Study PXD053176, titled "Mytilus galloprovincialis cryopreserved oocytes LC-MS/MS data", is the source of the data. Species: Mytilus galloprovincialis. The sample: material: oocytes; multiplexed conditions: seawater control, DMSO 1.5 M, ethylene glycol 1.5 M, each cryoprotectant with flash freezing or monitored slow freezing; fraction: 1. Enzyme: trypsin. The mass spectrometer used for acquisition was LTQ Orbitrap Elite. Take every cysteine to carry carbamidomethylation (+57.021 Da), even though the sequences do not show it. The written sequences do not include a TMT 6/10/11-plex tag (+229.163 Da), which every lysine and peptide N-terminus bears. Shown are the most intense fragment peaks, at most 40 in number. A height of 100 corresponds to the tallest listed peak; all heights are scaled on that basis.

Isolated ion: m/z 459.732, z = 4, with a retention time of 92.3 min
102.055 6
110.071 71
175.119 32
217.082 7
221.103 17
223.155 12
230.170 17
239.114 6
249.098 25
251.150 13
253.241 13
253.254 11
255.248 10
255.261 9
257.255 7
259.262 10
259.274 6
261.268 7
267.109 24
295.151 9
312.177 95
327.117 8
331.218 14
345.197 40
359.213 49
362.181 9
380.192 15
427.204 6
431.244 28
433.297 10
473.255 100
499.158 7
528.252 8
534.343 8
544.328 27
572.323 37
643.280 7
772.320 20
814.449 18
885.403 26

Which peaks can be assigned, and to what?
  102.055 imm E
  110.071 imm H
  175.119 y1
  217.082 int DT
  223.155 int HL-CO
  230.170 tag ion
  239.114 int EH-CO
  249.098 int EH-H2O
  251.150 int HL
  267.109 int EH
  295.151 y2-NH3
  312.177 y2
  331.218 a1
  359.213 b1
  362.181 int IEH-H2O
  380.192 int IEH
  427.204 y3
  473.255 b2
  528.252 y4
  544.328 a3
  572.323 b3
  643.280 y5
  772.320 y6
  814.449 b5
  885.403 y7

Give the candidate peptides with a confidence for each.
- ENVIEHLEDTDHR (very strong)

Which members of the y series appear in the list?
y1, y2, y3, y4, y5, y6 and y7.